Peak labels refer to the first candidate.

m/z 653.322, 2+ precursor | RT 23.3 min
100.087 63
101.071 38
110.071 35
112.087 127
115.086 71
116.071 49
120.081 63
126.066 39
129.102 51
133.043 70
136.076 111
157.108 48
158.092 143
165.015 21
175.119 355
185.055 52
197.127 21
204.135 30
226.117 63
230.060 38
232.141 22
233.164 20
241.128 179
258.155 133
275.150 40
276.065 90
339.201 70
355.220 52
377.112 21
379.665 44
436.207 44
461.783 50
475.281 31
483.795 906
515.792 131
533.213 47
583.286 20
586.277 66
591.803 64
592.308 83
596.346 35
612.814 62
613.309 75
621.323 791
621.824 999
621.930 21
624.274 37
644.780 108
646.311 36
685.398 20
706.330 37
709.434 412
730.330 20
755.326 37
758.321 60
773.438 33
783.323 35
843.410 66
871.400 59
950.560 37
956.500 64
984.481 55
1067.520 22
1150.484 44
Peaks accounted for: 175.119 -> y1 +R; 773.438 -> y6; 515.792 -> y8++ +TR; 276.065 -> b2 +C[+57.0215]D; 377.112 -> b3 +T; 533.213 -> b4 +R; 758.321 -> b6 +PQ; 379.665 -> b6++; 871.400 -> b7 +L; 436.207 -> b7++; 984.481 -> b8 +L; 157.108 -> y1-H2O; 158.092 -> y1-NH3; 258.155 -> y2-CH4SO; 709.434 -> y6-CH4SO; 483.795 -> y8-CH4SO++; 1067.520 -> b9-CH4SO; 133.043 -> a1; 730.330 -> a6; 843.410 -> a7; 956.500 -> a8; 621.323 -> parent-CH4SO++; 101.071 -> immonium Q; 112.087 -> immonium R-NH3; 621.824 -> parent-CH4SO++ iso1
Candidates, best first:
1) C[+57.0215]DTRPQLLM[+15.9949]R, probability 0.99
Modified residues: carbamidomethylation on C1 and oxidation on M9
Formula: C52H92N18O17S2
Theoretical neutral mass: 1304.6329 Da
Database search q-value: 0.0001
Protein's organism: Homo sapiens

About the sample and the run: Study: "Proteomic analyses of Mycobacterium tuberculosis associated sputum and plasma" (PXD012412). Species in the dataset: Mycobacterium tuberculosis and Homo sapiens. Experimental condition: extract: FASP tryptic digest. Proteolysis: trypsin. Acquisition: HCD on Q Exactive.